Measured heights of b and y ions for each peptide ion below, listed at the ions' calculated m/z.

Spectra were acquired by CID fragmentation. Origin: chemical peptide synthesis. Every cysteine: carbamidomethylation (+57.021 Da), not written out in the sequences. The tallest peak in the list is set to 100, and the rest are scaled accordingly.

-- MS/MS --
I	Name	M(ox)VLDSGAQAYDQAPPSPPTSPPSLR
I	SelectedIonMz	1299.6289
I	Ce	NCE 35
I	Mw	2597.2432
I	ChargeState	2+
      M/Z Rel. Int.       Ion
  569.341         7       y5+
  656.373         2       y6+
  818.371         1       b8+
  854.473         1       y8+
  889.408         2       b9+
  951.526        41       y9+
 1038.558         2      y10+
 1052.472         2      b10+
 1062.521         1     y21++
 1120.035         2     y22++
 1135.611         4      y11+
 1167.499         3      b11+
 1176.577         1     y23++
 1232.663       100      y12+
 1366.594        41      b13+
 1431.759         4      y14+
 1463.647         1      b14+
 1546.786         6      y15+
 1647.732        13      b16+
 1709.849         4      y16+
 1780.886         4      y17+
 1908.945         1      y18+
 1942.885         1      b19+

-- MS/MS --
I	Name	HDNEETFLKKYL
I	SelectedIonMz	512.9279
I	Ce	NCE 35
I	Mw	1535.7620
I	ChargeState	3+
      M/Z Rel. Int.       Ion
  248.593         3      b4++
  253.093        24       b2+
  276.181         1      y4++
  295.165        25       y2+
  313.114         4      b5++
  332.723        16      y5++
  363.638        12      b6++
  367.136         9       b3+
  406.257        43      y6++
  423.260        21       y3+
  437.172         6      b7++
  456.781        94      y7++
  493.714        13      b8++
  496.179        57       b4+
  521.303        10      y8++
  551.355        48       y4+
  557.762        10      b9++
  585.824         9      y9++
  621.809        72     b10++
  625.221        81       b5+
  642.845        28     y10++
  664.439        49       y5+
  700.359       100     y11++
  703.341        79     b11++
  726.269        34       b6+
  811.508        22       y6+
  873.337        25       b7+
  912.555        12       y7+
  986.421        16       b8+
 1114.516         7       b9+

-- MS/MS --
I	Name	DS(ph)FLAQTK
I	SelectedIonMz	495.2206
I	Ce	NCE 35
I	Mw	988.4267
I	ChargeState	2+
      M/Z Rel. Int.       Ion
  147.113         8       y1+
  248.160        40       y2+
  283.033        15       b2+
  354.208         5      y6++
  376.219        45       y3+
  430.101        18       b3+
  437.707       100      y7++
  543.185        36       b4+
  560.340        50       y5+
  614.222        16       b5+
  707.409        25       y6+
  742.281        11       b6+
  843.328        12       b7+

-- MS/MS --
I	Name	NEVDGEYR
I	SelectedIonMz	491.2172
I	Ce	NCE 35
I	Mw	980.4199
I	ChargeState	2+
      M/Z Rel. Int.       Ion
  175.119         2       y1+
  244.093        44       b2+
  320.140         2      y5++
  338.182        19       y2+
  343.161        39       b3+
  369.674         1      y6++
  434.196         2      y7++
  458.188         9       b4+
  467.225         8       y3+
  515.210         2       b5+
  524.246        16       y4+
  639.273        74       y5+
  644.252         5       b6+
  738.342       100       y6+
  807.316         1       b7+

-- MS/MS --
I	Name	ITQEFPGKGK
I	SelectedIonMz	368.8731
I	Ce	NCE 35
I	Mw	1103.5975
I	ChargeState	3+
      M/Z Rel. Int.       Ion
  147.113         1       y1+
  215.139        20       b2+
  243.655         7      y5++
  317.190        12      y6++
  343.198         1       b3+
  381.711         5      y7++
  389.251         2       y4+
  445.740        89      y8++
  472.240         9       b4+
  479.753         2      b9++
  486.303        12       y5+
  496.264       100      y9++
  633.372         2       y6+
  762.414         1       y7+

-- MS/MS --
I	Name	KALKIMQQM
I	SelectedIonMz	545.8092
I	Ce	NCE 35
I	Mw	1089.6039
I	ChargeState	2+
      M/Z Rel. Int.       Ion
  200.139         3       b2+
  278.117        15       y2+
  313.223        10       b3+
  389.701         2      y6++
  406.175         8       y3+
  407.254         9      b7++
  441.318        17       b4+
  471.284        28      b8++
  537.216       100       y4+
  554.402        11       b5+
  650.300         7       y5+
  685.443        18       b6+
  778.395        12       y6+
  813.502        29       b7+
  891.479        16       y7+
  941.560         5       b8+
  962.516        31       y8+

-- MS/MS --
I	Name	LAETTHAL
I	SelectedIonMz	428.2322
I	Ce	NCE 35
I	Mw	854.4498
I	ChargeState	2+
      M/Z Rel. Int.       Ion
  132.102         1       y1+
  185.128        45       b2+
  203.139         2       y2+
  314.171        11       b3+
  327.166         9      b6++
  336.172         4      y6++
  340.198         4       y3+
  362.685        10      b7++
  371.690         2      y7++
  415.219         4       b4+
  441.246         8       y4+
  542.293        31       y5+
  653.325        14       b6+
  671.336       100       y6+
  724.362         5       b7+
  742.373        17       y7+